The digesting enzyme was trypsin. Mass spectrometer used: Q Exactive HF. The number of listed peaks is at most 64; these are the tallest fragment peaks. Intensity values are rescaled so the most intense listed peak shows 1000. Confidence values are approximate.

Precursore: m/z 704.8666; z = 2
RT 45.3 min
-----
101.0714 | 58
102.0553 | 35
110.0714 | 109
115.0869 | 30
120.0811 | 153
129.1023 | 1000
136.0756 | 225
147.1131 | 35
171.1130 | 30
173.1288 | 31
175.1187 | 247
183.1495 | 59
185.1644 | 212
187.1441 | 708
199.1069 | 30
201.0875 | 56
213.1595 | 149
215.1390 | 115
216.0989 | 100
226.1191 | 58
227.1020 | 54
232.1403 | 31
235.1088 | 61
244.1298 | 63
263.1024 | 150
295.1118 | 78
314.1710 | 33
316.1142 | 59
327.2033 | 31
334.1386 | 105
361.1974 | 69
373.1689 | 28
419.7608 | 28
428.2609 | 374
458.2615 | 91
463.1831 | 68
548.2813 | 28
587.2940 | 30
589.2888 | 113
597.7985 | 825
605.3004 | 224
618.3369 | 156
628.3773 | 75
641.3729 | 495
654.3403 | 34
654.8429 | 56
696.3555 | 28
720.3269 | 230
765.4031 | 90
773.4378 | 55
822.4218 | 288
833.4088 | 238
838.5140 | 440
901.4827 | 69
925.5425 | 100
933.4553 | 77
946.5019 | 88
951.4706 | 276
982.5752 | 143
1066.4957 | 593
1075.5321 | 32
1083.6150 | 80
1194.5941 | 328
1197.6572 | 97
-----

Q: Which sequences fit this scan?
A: TIKDEGFGSLWR (confident)

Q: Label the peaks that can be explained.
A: y10^2 597.7985, a2 187.1441, y9 1066.4957, y10 1194.5941, y7 822.4218, y8 951.4706, y1 175.1187, y5 618.3369, imm F 120.0811, b2 215.1390, y10-17^2 589.2888, EGF internal 334.1386, b4 458.2615, y6 765.4031, y8-18 933.4553, y2 361.1974, KD internal 244.1298, imm E 102.0553, y11^2 654.3403, KDE internal 373.1689, precursor-17^2 696.3555

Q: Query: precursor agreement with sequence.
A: From the calculated m/z, 704.8646, an error of +2.8 ppm follows.

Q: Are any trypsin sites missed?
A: The chain stayed uncut after K3, which makes 1.

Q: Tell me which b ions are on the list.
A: b2 and b4.